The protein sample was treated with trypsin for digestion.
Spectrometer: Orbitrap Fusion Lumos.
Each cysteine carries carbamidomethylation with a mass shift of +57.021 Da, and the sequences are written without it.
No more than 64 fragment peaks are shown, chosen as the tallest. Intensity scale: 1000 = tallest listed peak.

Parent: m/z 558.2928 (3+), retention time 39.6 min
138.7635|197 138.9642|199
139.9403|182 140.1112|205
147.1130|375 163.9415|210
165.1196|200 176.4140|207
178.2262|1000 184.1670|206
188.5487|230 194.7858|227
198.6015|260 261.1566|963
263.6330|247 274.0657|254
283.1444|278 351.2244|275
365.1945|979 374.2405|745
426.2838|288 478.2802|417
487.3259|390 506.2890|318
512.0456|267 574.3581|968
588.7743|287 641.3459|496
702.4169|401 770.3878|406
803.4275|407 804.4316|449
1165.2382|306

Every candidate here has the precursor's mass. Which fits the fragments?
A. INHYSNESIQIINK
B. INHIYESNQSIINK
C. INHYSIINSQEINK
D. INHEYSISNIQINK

(B)
b and y ion matches: 5 for A, 10 for B, 4 for C and 4 for D.

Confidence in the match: 0.99
Matched peaks: y1 = 147.1130, y2 = 261.1566, b3 = 365.1945, y3 = 374.2405, b4 = 478.2802, y4 = 487.3259, y5 = 574.3581, b5 = 641.3459, y6 = 702.4169, b6 = 770.3878